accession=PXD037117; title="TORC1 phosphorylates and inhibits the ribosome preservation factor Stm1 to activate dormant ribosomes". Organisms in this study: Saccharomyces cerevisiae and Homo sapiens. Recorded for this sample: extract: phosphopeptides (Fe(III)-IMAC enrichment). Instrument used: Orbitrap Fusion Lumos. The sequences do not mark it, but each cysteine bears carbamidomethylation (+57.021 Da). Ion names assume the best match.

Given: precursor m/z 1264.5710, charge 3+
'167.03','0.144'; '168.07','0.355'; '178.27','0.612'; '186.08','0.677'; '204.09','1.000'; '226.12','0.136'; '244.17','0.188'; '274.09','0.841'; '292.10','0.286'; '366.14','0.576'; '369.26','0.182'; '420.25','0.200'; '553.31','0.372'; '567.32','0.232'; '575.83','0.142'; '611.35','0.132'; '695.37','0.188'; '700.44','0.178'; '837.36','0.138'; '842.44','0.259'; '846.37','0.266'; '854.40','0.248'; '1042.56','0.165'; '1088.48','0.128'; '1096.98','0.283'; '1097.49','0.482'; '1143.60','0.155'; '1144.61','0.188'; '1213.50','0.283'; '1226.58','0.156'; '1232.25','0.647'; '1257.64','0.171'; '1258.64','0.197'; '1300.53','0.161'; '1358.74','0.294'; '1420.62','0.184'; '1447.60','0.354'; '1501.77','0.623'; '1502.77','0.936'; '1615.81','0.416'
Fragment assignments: 1502.77 (y(13) isotope), 1501.77 (y(13)), 1097.49 (b(20)-H3PO4^2 isotope), 1615.81 (y(14)), 553.31 (b(5)-H3PO4), 1447.60 (b(13)-H3PO4), 1096.98 (b(20)-H3PO4^2), 1213.50 (b(11)-H3PO4), 842.44 (y(7)), 854.40 (b(8)-H3PO4), 567.32 (y(5)), 420.25 (y(4)), 1258.64 (y(11) isotope), 1144.61 (y(10) isotope), 695.37 (y(6)), 369.26 (b(3)), 1257.64 (y(11)), 1042.56 (y(9)), 1300.53 (b(12)-H3PO4), 1143.60 (y(10)), 837.36 (b(7))
Peptide matches:
1) RIVS[+79.9663]DGEDEDDSFKDTSSINPFNTSLFQFSSVK | 99%
Mods: phosphorylation on S4
Elemental formula: C161H244N41O63P
Share of listed intensity explained: 47%
Observed mass: 3790.691 Da
Stretches of unproven order: R1-V3, S4-E7, D8-I19, P21-F22, S25-L26, S30-K33